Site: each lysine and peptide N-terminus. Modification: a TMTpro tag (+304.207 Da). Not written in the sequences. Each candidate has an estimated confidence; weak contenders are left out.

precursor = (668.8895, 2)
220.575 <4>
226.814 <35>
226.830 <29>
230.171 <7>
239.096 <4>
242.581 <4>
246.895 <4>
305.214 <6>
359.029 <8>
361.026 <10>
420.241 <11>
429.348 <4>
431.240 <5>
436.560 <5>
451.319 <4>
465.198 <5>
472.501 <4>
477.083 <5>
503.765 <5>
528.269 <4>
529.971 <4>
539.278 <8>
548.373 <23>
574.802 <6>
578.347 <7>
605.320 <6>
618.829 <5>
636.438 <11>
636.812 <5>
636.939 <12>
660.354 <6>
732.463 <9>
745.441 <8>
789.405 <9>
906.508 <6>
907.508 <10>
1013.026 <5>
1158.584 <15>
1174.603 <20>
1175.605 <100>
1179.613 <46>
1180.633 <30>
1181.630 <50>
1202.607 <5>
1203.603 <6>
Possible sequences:
* DQGPSPK, probability 90%
Formula: C46[13C]14H99N11[15N]4O18
Precursor mass error: +0.1 ppm
Explained intensity: 12%
Cleavages seen: 4 of 6
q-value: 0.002
Protein's organism: Bdellovibrio bacteriovorus
Precursor neutral mass: 1335.764 Da
Residues the ladder does not order: Q2-G3, P4-S5
Fragment ions:
220.575 <4> = ?
226.814 <35> = ?
226.830 <29> = ?
230.171 <7> = ?
239.096 <4> = ?
242.581 <4> = ?
246.895 <4> = ?
305.214 <6> = tag ion
359.029 <8> = ?
361.026 <10> = ?
420.241 <11> = b1
429.348 <4> = ?
431.240 <5> = ?
436.560 <5> = ?
451.319 <4> = y1
465.198 <5> = ?
472.501 <4> = ?
477.083 <5> = ?
503.765 <5> = ?
528.269 <4> = ?
529.971 <4> = ?
539.278 <8> = ?
548.373 <23> = y2
574.802 <6> = ?
578.347 <7> = ?
605.320 <6> = b3
618.829 <5> = ?
636.438 <11> = ?
636.812 <5> = ?
636.939 <12> = ?
660.354 <6> = ?
732.463 <9> = y4
745.441 <8> = ?
789.405 <9> = b5
906.508 <6> = ?
907.508 <10> = ?
1013.026 <5> = ?
1158.584 <15> = ?
1174.603 <20> = ?
1175.605 <100> = ?
1179.613 <46> = ?
1180.633 <30> = ?
1181.630 <50> = ?
1202.607 <5> = ?
1203.603 <6> = ?

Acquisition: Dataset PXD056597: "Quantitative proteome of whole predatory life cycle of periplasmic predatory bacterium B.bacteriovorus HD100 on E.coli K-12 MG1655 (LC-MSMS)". organism=Bdellovibrio bacteriovorus HD100. Experimental condition: strain: HD100 and K-12 MG1655; material: cell pellet; genotype: wild type; medium: Ca/HEPES buffer. Digestion enzyme: trypsin. Measurements were performed with Orbitrap Fusion Lumos as the instrument.